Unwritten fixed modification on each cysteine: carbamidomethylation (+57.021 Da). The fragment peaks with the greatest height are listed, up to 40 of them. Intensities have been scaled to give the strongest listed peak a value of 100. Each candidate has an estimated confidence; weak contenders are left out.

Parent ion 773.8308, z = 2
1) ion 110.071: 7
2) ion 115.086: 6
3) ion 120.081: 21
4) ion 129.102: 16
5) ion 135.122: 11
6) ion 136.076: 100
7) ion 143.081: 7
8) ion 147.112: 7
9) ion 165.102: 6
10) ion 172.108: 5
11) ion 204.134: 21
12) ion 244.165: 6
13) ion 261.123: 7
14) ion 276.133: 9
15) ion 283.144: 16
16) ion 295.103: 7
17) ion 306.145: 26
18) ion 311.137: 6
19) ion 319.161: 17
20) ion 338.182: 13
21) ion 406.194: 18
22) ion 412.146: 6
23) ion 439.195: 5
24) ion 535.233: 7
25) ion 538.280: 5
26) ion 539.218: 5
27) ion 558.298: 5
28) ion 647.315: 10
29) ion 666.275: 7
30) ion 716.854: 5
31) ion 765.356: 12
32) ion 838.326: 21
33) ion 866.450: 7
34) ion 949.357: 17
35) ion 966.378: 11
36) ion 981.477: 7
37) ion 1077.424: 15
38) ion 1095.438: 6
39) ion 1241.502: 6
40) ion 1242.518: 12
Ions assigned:
y1: 147.112
y2: 204.134
y3: 319.161
y4: 406.194
y5: 535.233
y6: 666.275
y8: 838.326
y9: 966.378
y11: 1241.502
b2: 143.081
b3: 306.145
y1-H2O: 129.102
y9-NH3: 949.357
y10-NH3: 1077.424
y10-NH3(2+): 539.218
a2: 115.086
internal-FQ: 276.133
internal-YF-CO: 283.144
internal-YF: 311.137
internal-YFQ: 439.195
immonium F: 120.081
immonium Y: 136.076
Top hit: AAYFQQGDMESN[+0.9840]GK - 0.99
PTMs: deamidation on N12; Explained intensity: 73%; Bond coverage: 10 of 13; Protein match: Glucose-6-phosphate isomerase (GPI, P06744); Location: 349-362; Stretches of unproven order: F4-Q5, G7-D8

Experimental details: Derived from Homo sapiens. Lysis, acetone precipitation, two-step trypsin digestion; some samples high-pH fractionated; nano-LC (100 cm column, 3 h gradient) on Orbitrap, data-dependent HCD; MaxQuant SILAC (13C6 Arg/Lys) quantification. Conditions of this sample: strain: HCA2-hTert; material: primary fibroblasts; genotype: ATG7 knockout; treatment: heavy SILAC labeling (13C6 Arg, 13C6 Lys); time: 2 days of labeling; medium: SILAC MEM with 15% dialyzed FBS; setting: confluent quiescent culture. Acquired with HCD fragmentation.